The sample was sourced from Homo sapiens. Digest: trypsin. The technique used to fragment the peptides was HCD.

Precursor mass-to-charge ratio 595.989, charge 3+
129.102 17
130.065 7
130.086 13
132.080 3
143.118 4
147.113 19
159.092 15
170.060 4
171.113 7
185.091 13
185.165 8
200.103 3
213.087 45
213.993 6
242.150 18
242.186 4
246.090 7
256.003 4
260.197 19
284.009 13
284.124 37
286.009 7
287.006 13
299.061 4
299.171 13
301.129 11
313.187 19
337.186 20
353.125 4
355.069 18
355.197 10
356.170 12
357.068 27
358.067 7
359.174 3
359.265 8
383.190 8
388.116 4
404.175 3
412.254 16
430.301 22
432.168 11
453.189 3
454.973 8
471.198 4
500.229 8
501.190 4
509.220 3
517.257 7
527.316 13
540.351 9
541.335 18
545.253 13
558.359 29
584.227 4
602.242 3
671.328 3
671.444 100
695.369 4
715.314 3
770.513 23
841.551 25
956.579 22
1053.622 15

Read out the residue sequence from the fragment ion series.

In neutral form, the 3+ precursor at m/z 595.989 has a mass of 1784.945 Da.

y ladder as read from the C-terminus, with water plus a proton (19.018) as the base:
y1 147.113: +128.095 = K
y2 260.197: +113.084 = L/I
y3 359.265: +99.068 = V
y4 430.301: +71.036 = A
y5 558.359: +128.058 = Q
y6 671.444: +113.085 = L/I
y7 770.513: +99.069 = V
y8 841.551: +71.038 = A
y9 956.579: +115.028 = D
y10 1053.622: +97.043 = P
What remains between the final y ion and the whole peptide (MH+)? 732.33 = an open gap

Beginning at a proton (1.007), read the b ions from the N-terminus:
b? 301.129: +300.122 = a gap that could be H + Y, or N + W
b? 432.168: +131.039 = M
b? 545.253: +113.085 = L/I

Across the two ladders, b 545.253 to the complement of y 1053.622: 188.08 = a gap that could be S + T

Putting the steps together: <300.122>ML<188.08>PDAVLQAVLK. This is not a full sequence. L stands for leucine or isoleucine, which have the same mass.

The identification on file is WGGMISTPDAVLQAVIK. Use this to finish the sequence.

WGG accounts for the 300.122 gap (calc. 300.122).
ST accounts for the 188.08 gap (calc. 188.080).
Its calculated mass is 1784.949 Da, and the precursor gives 1784.945.

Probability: 0.99
Peak labels:
m/z 129.10: y1-H2O
m/z 130.09: y1-NH3
m/z 143.12: internal AV-CO
m/z 147.11: y1
m/z 159.09: immonium W
m/z 171.11: internal AV
m/z 185.09: internal PD-CO
m/z 200.10: internal QA
m/z 213.09: internal PD
m/z 242.15: internal LQ
m/z 242.19: y2-H2O
m/z 246.09: internal GGM
m/z 260.20: y2
m/z 284.12: internal PDA
m/z 299.17: internal QAV
m/z 301.13: b3
m/z 313.19: internal LQA
m/z 359.17: internal GGMI
m/z 359.27: y3
m/z 383.19: internal PDAV
m/z 404.18: a4
m/z 412.25: internal AVLQ
m/z 430.30: y4
m/z 432.17: b4
m/z 517.26: a5
m/z 527.32: y10^2+
m/z 541.34: y5-NH3
m/z 545.25: b5
m/z 558.36: y5
m/z 671.44: y6
m/z 715.31: b7-H2O
m/z 770.51: y7
m/z 841.55: y8
m/z 956.58: y9
m/z 1053.62: y10